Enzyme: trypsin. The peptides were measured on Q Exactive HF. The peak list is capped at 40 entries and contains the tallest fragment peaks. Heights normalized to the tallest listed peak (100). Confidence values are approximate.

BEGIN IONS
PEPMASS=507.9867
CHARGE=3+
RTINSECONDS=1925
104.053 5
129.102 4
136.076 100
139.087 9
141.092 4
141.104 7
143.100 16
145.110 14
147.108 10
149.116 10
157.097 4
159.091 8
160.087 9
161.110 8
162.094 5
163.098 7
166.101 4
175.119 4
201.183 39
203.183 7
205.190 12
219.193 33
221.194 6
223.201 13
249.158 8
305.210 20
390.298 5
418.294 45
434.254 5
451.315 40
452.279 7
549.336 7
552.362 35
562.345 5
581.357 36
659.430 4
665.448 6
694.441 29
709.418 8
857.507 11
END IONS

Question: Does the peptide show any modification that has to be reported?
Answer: Yes, list an iTRAQ 8-plex tag on the N-terminus and an iTRAQ 8-plex tag on K7.

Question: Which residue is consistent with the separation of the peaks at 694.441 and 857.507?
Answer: The gap is 163.066, which matches tyrosine (Y), residue mass 163.063.

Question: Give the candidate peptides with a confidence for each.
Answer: (itraq8)-IYLYLTK(itraq8) (0.99)

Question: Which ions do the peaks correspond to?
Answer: 136.076 immonium Y, 305.210 intact tag, 390.298 a1, 418.294 b1, 451.315 y1, 552.362 y2, 581.357 b2, 665.448 y3, 694.441 b3, 857.507 b4